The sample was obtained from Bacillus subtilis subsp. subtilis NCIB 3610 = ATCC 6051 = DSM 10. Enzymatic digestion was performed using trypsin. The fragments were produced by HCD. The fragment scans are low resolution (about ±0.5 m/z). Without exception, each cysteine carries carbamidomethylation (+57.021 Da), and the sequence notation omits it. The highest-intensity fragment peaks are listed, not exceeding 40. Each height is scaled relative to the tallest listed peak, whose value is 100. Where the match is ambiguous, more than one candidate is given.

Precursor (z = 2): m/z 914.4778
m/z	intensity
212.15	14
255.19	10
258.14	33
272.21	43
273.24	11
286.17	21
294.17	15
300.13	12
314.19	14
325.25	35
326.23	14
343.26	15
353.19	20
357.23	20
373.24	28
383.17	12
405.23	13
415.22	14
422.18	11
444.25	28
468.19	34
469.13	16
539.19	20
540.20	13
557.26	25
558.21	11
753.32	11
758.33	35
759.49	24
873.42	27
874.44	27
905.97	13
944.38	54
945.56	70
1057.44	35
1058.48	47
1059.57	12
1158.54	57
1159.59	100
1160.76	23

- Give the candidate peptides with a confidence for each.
  EAGIDALTLADNSLATPR, 98%

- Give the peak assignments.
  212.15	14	n/a
255.19	10	y2-NH3
258.14	33	b3
272.21	43	y2
273.24	11	n/a
286.17	21	n/a
294.17	15	n/a
300.13	12	n/a
314.19	14	n/a
325.25	35	n/a
326.23	14	n/a
343.26	15	a4
353.19	20	b4-H2O
357.23	20	n/a
373.24	28	y3
383.17	12	n/a
405.23	13	n/a
415.22	14	n/a
422.18	11	n/a
444.25	28	y4
468.19	34	b5-H2O
469.13	16	n/a
539.19	20	b6-H2O
540.20	13	n/a
557.26	25	b6 or y5
558.21	11	n/a
753.32	11	b8-H2O
758.33	35	y7
759.49	24	n/a
873.42	27	y8
874.44	27	n/a
905.97	13	n/a
944.38	54	y9
945.56	70	n/a
1057.44	35	y10
1058.48	47	n/a
1059.57	12	n/a
1158.54	57	y11
1159.59	100	n/a
1160.76	23	n/a

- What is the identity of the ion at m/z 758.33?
  m/z: 758.33 | Ion: y7 | Description: the last 7 residues (NSLATPR), charge 1+

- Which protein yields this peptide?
  Bifunctional homocysteine S-methyltransferase/5,10-methylenetetrahydrofolate reductase (yitJ, O06745), residues 344 to 361.

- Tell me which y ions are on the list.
  y2, y3, y4, y7, y8, y9, y10 and y11.